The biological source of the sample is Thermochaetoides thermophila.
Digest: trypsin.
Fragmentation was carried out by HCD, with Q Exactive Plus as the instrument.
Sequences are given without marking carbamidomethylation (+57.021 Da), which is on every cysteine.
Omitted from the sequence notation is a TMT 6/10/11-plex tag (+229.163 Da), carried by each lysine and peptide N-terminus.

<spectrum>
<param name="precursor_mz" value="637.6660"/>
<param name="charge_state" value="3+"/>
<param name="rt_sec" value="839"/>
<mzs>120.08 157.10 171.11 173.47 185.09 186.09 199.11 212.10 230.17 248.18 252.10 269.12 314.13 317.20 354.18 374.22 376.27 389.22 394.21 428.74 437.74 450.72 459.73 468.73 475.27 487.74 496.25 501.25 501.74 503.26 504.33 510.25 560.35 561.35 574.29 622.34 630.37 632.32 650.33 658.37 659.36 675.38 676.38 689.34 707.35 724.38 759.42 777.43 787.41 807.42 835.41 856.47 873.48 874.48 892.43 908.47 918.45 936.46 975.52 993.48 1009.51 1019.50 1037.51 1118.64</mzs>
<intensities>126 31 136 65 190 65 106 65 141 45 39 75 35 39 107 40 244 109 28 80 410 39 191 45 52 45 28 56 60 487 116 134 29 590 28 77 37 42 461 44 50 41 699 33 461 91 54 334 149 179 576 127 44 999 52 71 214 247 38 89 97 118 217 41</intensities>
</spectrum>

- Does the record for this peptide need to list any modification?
  Yes, namely deamidation on N11.

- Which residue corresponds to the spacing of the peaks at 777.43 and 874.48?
  That is a gap of 97.05, so it matches proline (P) (residue mass 97.05).

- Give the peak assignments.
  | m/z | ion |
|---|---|
| 376.27 | y1 |
| 504.33 | y2 |
| 561.35 | y3 |
| 676.38 | y4 |
| 777.43 | y5 |
| 389.22 | y5 2+ |
| 874.48 | y6 |
| 437.74 | y6 2+ |
| 317.20 | b1 |
| 374.22 | b2 |
| 503.26 | b3 |
| 650.33 | b4 |
| 707.35 | b5 |
| 835.41 | b6 |
| 936.46 | b7 |
| 1037.51 | b8 |
| 658.37 | y4-H2O |
| 659.36 | y4-NH3 |
| 759.42 | y5-H2O |
| 856.47 | y6-H2O |
| 428.74 | y6-H2O 2+ |
| 632.32 | b4-H2O |
| 689.34 | b5-H2O |
| 918.45 | b7-H2O |
| 1019.50 | b8-H2O |
| 475.27 | a3 |
| 622.34 | a4 |
| 807.42 | a6 |
| 908.47 | a7 |
| 1009.51 | a8 |
| 171.11 | int(TP-CO) |
| 186.09 | int(GQ) |
| 199.11 | int(TP) |
| 314.13 | int(PTN[Deamidated]) |
| 120.08 | immonium F |
| 230.17 | intact tag |

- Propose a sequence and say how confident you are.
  {"SGEFGQTTPTN[Deamidated]GQK": "99%"}